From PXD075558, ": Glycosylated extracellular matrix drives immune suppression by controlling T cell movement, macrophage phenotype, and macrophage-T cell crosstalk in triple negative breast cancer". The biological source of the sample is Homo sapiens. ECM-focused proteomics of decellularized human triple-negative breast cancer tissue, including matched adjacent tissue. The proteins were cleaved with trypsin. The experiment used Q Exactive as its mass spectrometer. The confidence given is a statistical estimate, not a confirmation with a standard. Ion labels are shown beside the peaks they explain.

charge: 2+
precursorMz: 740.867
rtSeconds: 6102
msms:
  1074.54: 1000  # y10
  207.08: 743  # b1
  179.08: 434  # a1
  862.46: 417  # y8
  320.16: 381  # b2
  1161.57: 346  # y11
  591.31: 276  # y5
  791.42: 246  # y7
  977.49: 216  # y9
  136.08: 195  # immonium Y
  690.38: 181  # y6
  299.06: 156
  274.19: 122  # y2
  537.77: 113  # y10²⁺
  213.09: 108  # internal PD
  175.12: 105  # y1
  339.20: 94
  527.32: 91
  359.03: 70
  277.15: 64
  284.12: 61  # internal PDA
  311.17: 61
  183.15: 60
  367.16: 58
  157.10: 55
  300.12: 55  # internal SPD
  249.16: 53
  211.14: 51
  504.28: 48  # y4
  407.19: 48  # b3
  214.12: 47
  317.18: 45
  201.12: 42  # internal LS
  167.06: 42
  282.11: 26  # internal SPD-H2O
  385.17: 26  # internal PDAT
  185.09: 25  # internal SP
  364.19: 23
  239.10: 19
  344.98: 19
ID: (+43.01)-YLSPDATVSTEVR
Match probability: 0.90
Runners-up: none close
Theoretical neutral mass: 1479.7205 Da | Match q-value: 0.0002 | From protein: Adipocyte enhancer-binding protein 1 (AEBP1, Q8IUX7) | Protein positions: 733-745 | Species: Homo sapiens | Residues the ladder does not order: T10-E11